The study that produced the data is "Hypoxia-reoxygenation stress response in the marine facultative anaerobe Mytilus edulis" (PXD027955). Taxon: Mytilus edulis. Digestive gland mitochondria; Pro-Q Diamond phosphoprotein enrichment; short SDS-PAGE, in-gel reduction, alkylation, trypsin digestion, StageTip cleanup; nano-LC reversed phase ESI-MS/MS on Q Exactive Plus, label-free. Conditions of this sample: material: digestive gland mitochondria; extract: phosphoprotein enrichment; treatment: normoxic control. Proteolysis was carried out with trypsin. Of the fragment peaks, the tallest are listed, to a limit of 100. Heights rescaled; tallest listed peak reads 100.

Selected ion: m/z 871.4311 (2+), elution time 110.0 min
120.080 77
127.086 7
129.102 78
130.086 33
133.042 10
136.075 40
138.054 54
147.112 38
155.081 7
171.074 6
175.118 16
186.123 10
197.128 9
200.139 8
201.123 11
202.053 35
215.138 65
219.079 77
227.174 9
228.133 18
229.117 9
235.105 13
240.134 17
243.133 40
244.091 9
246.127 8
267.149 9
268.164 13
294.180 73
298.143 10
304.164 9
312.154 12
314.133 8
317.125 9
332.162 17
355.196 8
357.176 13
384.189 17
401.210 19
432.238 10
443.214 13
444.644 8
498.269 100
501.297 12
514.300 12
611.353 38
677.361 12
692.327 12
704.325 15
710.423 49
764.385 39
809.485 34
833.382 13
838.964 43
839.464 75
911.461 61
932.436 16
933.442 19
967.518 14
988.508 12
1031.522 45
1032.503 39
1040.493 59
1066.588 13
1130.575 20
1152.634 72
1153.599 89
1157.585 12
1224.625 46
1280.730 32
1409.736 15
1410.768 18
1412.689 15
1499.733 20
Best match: EISSTALEFSYLPER (0.99)
Elemental formula: C78H120N18O27
Monoisotopic mass: 1740.8570 Da
Precursor mass error: -5.4 ppm
Share of listed intensity explained: 32%
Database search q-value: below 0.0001
Observed mass: 1740.848 Da
Residues whose order the peaks leave open: E1-I2, S4-T5
Ions assigned:
| m/z | ion |
|---|---|
| 175.118 | y1+ |
| 304.164 | y2+ |
| 401.210 | y3+ |
| 514.300 | y4+ |
| 677.361 | y5+ |
| 764.385 | y6+ |
| 911.461 | y7+ |
| 1040.493 | y8+ |
| 1153.599 | y9+ |
| 1224.625 | y10+ |
| 1412.689 | y12+ |
| 1499.733 | y13+ |
| 243.133 | b2+ |
| 384.189 | y3-NH3+ |
| 312.154 | b3-H2O+ |
| 215.138 | a2+ |
| 120.080 | immonium F |
| 136.075 | immonium Y |
Probable second peptide in the scan: AM(ox)IEKDEVVVIGFFK (2+), giving y1+ 147.112, b2+ 219.079, y2+ 294.180, b3+ 332.162, y4+ 498.269, y5+ 611.353, b6+ 704.325, y6+ 710.423, y7+ 809.485, b8+ 932.436, b10+ 1130.575, y10+ 1152.634